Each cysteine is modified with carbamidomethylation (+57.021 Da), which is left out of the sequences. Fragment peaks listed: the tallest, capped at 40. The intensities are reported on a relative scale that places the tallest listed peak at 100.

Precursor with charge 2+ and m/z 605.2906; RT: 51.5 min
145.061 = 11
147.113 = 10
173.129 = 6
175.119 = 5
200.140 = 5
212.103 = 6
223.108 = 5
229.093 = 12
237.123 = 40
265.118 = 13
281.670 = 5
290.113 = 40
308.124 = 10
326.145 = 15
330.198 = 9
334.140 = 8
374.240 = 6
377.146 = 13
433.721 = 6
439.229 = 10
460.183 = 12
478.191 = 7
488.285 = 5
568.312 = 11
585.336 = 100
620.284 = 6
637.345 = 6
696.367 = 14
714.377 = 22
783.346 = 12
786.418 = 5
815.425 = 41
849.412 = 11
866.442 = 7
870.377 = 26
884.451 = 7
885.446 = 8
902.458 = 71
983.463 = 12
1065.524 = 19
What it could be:
1. (carb)-TYSTEPNNLK (prob. 0.99)
Modified residues: carbamylation on the N-terminus | Monoisotopic mass: 1208.5673 Da | Precursor error: -0.6 ppm | Matched intensity: 67% | Bond coverage: 8 of 9 | Source protein: Large ribosomal subunit protein eL28 (RPL28, P46779) | Protein positions: 24-33 | Organism: Homo sapiens | Measured neutral mass: 1208.567 Da
Assigned peaks: [(145.061, "b1+"), (147.113, "y1+"), (212.103, "int. PN"), (229.093, "int. NN"), (290.113, "b2-H2O+"), (308.124, "b2+"), (326.145, "int. PNN"), (374.240, "y3+"), (377.146, "b3-H2O+"), (439.229, "int. PNNL"), (478.191, "b4-H2O+"), (488.285, "y4+"), (568.312, "y5-NH3+"), (585.336, "y5+"), (696.367, "y6-H2O+"), (714.377, "y6+"), (815.425, "y7+"), (884.451, "y8-H2O+"), (902.458, "y8+"), (1065.524, "y9+")]

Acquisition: The sample originates from Homo sapiens. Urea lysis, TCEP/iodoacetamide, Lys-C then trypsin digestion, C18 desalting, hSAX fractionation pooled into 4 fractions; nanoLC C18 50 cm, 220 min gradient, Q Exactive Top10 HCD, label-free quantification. Fragmentation type: HCD.